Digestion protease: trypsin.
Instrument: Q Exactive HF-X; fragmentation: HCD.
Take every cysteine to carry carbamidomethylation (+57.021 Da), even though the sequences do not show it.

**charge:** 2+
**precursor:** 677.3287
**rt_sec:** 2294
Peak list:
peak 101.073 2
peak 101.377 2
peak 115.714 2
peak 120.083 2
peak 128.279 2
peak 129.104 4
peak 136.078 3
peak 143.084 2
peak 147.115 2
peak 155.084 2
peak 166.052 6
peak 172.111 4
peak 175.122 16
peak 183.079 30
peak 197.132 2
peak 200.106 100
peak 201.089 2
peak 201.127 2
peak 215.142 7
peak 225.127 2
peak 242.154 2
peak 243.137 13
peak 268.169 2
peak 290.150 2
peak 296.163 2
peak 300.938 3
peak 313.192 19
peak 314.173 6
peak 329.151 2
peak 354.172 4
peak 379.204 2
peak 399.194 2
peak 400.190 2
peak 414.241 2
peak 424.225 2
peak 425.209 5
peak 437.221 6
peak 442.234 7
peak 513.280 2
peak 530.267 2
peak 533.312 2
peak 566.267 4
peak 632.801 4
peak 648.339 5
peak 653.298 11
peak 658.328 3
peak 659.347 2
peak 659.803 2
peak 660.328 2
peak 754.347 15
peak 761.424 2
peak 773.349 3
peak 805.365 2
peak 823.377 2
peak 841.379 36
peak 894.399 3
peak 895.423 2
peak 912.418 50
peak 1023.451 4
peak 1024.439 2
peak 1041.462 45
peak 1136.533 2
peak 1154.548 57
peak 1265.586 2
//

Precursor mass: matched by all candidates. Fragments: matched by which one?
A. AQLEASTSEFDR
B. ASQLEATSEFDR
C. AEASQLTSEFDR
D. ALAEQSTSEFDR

Candidate A.

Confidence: 99%
Annotation:
  200.106 b2
  1154.548 y10
  912.418 y8
  1041.462 y9
  841.379 y7
  183.079 b2-NH3
  313.192 b3
  175.122 y1
  754.347 y6
  243.137 internal LE
  653.298 y5
  215.142 internal LE-CO
  442.234 b4
  437.221 y3
  425.209 b4-NH3
  172.111 a2
  1023.451 y9-H2O
  566.267 y4
  632.801 y11-H2O^2
  1136.533 y10-H2O
  242.154 internal QL
  296.163 b3-NH3
  101.073 Imm-Q
  225.127 internal LE-H2O
  1024.439 y9-NH3
  290.150 y2
  1265.586 y11-NH3
  424.225 b4-H2O
  120.083 Imm-F
  201.089 internal EA
  414.241 a4
  823.377 y7-H2O